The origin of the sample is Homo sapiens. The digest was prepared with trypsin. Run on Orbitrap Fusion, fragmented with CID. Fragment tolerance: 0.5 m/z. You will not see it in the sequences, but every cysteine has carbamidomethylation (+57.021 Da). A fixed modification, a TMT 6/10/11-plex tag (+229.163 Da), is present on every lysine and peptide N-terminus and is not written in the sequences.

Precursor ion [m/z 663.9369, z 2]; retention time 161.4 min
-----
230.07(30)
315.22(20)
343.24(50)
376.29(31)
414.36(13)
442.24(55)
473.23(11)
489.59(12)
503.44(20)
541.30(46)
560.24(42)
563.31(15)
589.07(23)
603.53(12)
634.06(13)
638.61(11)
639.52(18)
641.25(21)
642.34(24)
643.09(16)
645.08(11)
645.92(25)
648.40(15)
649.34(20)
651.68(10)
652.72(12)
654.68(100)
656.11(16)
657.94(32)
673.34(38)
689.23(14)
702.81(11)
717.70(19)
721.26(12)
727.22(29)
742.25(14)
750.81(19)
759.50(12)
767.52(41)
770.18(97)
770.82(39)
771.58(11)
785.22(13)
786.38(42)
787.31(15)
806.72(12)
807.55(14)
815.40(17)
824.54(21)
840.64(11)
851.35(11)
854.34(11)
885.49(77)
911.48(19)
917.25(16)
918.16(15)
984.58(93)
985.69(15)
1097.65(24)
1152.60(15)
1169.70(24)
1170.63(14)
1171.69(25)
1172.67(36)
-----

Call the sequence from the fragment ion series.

A precursor at m/z 663.9369 with charge 2+ means a neutral mass of 1325.859 Da.

The y series goes from the C-terminus, and its starting value is water plus a proton (19.018):
y? 560.24: +541.22 = a gap (residues unknown)
y? 673.34: +113.10 = L/I
y? 786.38: +113.04 = L/I
y? 885.49: +99.11 = V
y? 984.58: +99.09 = V
The last y ion falls 342.29 short of MH+, which corresponds to L/I with the terminal +229.16

Reading from the N-terminal end, the b series starts at a proton (1.007):
b1 343.24: +342.23 = L/I with the terminal +229.16
b2 442.24: +99.00 = V
b3 541.30: +99.06 = V
b5 767.52: +226.22 = perhaps E + P, or L/I + L/I (order unknown)
b6 824.54: +57.02 = G
b7 911.48: +86.94 = S
b? 1152.60: +241.12 = perhaps L/I + Q (order unknown)
What remains between the final b ion and the whole peptide (MH+, less water)? 156.26 = R

That gives LVVLLGS{241.12}R; these steps do not settle the rest. Read L as L or I.

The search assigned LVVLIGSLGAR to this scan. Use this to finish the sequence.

241.12 Da is LGA, whose residues add up to 241.143.
Total: 1325.860 Da calculated, 1325.859 Da from the precursor.

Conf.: secure
Annotation:
* 560.24 = y(6)
* 673.34 = y(7)
* 786.38 = y(8)
* 885.49 = y(9)
* 984.58 = y(10)
* 343.24 = b(1)
* 442.24 = b(2)
* 541.30 = b(3)
* 767.52 = b(5)
* 824.54 = b(6)
* 911.48 = b(7)
* 1152.60 = b(10)
* 315.22 = a(1)
* 414.36 = a(2)
* 654.68 = parent-H2O^2
* 787.31 = y(8)+i
* 985.69 = y(10)+i